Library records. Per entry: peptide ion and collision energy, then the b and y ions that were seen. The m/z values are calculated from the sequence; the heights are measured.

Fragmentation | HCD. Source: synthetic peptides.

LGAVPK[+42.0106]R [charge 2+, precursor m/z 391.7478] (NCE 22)
442.277 [100] <y3>
669.404 [37] <y6>
242.150 [33] <b3>
171.113 [19] <b2>
612.383 [19] <y5>
541.346 [14] <y4>
341.218 [12] <b4>
271.176 [3] <y4++>
175.119 [2] <y1>
306.695 [2] <y5++>

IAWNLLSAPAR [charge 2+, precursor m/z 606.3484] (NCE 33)
614.362 [100] <y6>
501.278 [88] <y5>
841.489 [61] <y8>
727.446 [43] <y7>
1027.568 [26] <y9>
343.209 [23] <y3>
485.251 [19] <b4>
185.128 [17] <b2>
1098.605 [15] <y10>
598.335 [12] <b5>
175.119 [7] <y1>
371.208 [6] <b3>
246.156 [2] <y2>
711.419 [2] <b6>

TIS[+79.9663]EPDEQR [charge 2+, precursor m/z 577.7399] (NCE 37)
644.300 [100] <y5>
432.220 [27] <y3>
303.178 [22] <y2>
215.139 [17] <b2>
322.654 [15] <y5++>
773.342 [13] <y6>
175.119 [12] <y1>
547.247 [7] <y4>
940.341 [6] <y7>
382.137 [3] <b3>

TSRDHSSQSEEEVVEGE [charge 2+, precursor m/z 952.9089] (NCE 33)
687.282 [100] <b12++>
736.816 [34] <b13++>
622.761 [28] <b11++>
558.239 [9] <b10++>
1373.556 [9] <b12>
786.350 [7] <b14++>
899.397 [7] <b8>
597.274 [6] <b5>
684.306 [5] <b6>
850.872 [5] <b15++>
1472.625 [5] <b13>
148.060 [4] <y1>
460.215 [4] <b4>
1115.471 [4] <b10>
1244.514 [4] <b11>
205.082 [3] <y2>
771.338 [3] <b7>
1571.693 [3] <b14>
334.124 [2] <y3>
345.188 [2] <b3>
433.193 [2] <y4>
450.202 [2] <b8++>
493.718 [2] <b9++>
879.382 [2] <b16++>
986.429 [2] <b9>

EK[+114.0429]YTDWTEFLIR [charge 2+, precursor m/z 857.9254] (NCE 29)
1343.663 [100] <y10>
1180.600 [81] <y9>
964.525 [60] <y7>
778.446 [54] <y6>
1079.552 [52] <y8>
372.188 [25] <b2>
535.251 [25] <b3>
548.355 [24] <y4>
401.287 [22] <y3>
175.119 [21] <y1>
677.398 [20] <y5>
288.203 [11] <y2>

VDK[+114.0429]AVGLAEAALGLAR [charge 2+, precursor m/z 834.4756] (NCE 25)
1041.605 [100] <y11>
871.500 [48] <y9>
627.346 [44] <b5>
1140.674 [44] <y12>
1211.711 [28] <y13>
528.278 [26] <b4>
727.428 [26] <y14++>
797.452 [25] <b7>
800.462 [20] <y8>
416.262 [13] <y4>
457.241 [13] <b3>
984.584 [13] <y10>
671.420 [12] <y7>
784.941 [10] <y15++>
600.383 [8] <y6>
868.489 [8] <b8>
1252.690 [8] <b12>
529.346 [7] <y5>
684.367 [7] <b6>
997.531 [7] <b9>
175.119 [5] <y1>
1139.605 [5] <b11>
246.156 [4] <y2>

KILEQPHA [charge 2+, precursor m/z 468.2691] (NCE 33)
324.167 [100] <y3>
694.352 [66] <y6>
807.436 [30] <y7>
227.114 [20] <y2>
581.268 [11] <y5>
242.186 [7] <b2>
452.225 [5] <y4>
612.372 [5] <b5>
423.745 [4] <b7++>
709.424 [4] <b6>

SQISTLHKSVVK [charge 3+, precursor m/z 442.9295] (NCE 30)
216.098 [100] <b2>
556.345 [90] <y10++>
499.803 [88] <y9++>
147.113 [65] <y1>
697.436 [33] <y6>
560.377 [29] <y5>
246.181 [20] <y2>
456.287 [20] <y8++>
349.221 [19] <y6++>
432.282 [14] <y4>
173.128 [12] <y3++>
405.763 [12] <y7++>
810.520 [12] <y7>
998.599 [10] <y9>
911.567 [8] <y8>
416.214 [2] <b4>

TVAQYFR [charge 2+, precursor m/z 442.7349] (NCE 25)
684.346 [100] <y5>
201.123 [31] <b2>
613.309 [12] <y4>
485.251 [11] <y3>
175.119 [3] <y1>
272.160 [3] <b3>
322.187 [3] <y2>
342.677 [2] <y5++>
783.415 [2] <y6>

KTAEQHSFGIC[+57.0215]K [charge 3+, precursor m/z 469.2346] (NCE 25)
639.301 [100] <y11++>
588.777 [36] <y10++>
630.296 [27] <b11++>
711.349 [27] <y6>
624.317 [21] <y5>
307.143 [15] <y2>
348.177 [15] <b6++>
477.249 [15] <y4>
391.693 [12] <b7++>
147.113 [9] <y1>
424.708 [9] <y7++>
488.737 [6] <y8++>
493.738 [6] <b9++>
550.280 [6] <b10++>
553.258 [6] <y9++>
558.288 [6] <b5>
848.408 [6] <y7>
430.230 [3] <b4>

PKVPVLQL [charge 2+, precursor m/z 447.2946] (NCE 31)
521.345 [100] <b5>
325.223 [87] <b3>
226.155 [76] <b2>
634.429 [76] <b6>
132.102 [59] <y1>
260.160 [43] <y2>
422.276 [29] <b4>
762.487 [21] <b7>
569.366 [17] <y5>
373.245 [12] <y3>
261.176 [10] <b5++>
381.747 [10] <b7++>
317.718 [9] <b6++>
668.434 [9] <y6>
796.529 [6] <y7>